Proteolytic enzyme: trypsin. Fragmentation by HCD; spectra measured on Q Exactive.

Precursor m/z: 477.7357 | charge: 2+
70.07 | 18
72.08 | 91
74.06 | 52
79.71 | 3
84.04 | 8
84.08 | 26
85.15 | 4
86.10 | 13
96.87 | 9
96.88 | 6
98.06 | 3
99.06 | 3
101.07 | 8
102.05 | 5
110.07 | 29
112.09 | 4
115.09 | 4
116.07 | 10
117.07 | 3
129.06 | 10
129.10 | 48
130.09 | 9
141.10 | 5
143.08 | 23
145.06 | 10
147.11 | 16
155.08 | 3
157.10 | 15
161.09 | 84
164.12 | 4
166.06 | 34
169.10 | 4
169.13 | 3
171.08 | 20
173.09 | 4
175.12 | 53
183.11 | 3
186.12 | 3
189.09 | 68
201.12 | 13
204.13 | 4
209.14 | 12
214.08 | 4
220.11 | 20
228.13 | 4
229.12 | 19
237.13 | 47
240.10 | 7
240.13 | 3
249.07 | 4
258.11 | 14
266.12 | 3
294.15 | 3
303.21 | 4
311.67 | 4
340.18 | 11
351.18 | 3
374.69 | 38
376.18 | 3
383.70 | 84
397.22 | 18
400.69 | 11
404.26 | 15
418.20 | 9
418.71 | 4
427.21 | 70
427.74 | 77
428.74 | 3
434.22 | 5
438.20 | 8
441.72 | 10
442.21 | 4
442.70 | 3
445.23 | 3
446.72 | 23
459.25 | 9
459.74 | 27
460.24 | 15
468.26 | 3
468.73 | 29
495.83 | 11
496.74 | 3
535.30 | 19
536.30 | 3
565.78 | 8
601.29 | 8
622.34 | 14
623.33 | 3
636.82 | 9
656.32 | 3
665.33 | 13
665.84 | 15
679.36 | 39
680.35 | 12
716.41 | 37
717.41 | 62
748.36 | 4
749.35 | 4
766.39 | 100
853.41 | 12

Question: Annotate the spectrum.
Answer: 175.12: y1 +R | 303.21: y2 +K | 404.26: y3 +T | 535.30: y4 +M | 622.34: y5 +S | 311.67: y5^2 | 679.36: y6 +G | 340.18: y6^2 | 766.39: y7 +S | 383.70: y7^2 | 853.41: y8 +S | 427.21: y8^2 | 189.09: b2 +TS | 374.69: y7-H2O^2 | 418.20: y8-H2O^2 | 171.08: b2-H2O | 258.11: b3-H2O | 74.06: a1 | 161.09: a2 | 468.73: parent-H2O^2 | 117.07: internal-SG-CO | 145.06: internal-SG | 84.08: immonium K-NH3 | 112.09: immonium R-NH3

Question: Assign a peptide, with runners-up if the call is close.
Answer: TSSGSMTKR
Confidence: 90%
Other candidates: none

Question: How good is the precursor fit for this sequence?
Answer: Since the calculated m/z is 477.7373, the error works out to -3.3 ppm.

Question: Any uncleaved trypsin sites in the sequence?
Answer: The peptide has 1, after K8.

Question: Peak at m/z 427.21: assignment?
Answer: m/z 427.21 = y8^2; the last 8 residues (SSGSMTKR), charge 2+.